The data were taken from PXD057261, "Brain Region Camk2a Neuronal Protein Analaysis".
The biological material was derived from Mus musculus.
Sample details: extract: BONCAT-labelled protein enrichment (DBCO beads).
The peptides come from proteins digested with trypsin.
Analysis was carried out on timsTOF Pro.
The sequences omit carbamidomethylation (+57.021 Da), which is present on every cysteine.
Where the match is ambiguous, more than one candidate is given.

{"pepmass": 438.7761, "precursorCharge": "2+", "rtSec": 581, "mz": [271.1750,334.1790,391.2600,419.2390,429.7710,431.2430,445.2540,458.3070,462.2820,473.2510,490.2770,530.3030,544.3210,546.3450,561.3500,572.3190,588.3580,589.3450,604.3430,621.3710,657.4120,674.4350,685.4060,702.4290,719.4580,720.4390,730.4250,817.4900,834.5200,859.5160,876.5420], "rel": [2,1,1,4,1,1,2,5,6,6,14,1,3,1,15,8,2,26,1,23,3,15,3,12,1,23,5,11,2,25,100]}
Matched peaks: y4 458.3070, y5 +Y 621.3710, y6 +V 720.4390, b3 +RVY 419.2390, b4 +A 490.2770, b5 +V 589.3450, b6 +L 702.4290, y2-NH3 271.1750, y5-NH3 604.3430, b4-NH3 473.2510, b5-NH3 572.3190, b6-NH3 685.4060, a4 462.2820, a5 561.3500, a6 674.4350, precursor-H2O^2+ 429.7710, precursor 876.5420
Proposed sequence: RVYAVLR - confident
Theoretical neutral mass: 875.5341 Da; Error: +4.0 ppm; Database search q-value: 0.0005; Taxon: Mus musculus; Neutral mass: 875.538 Da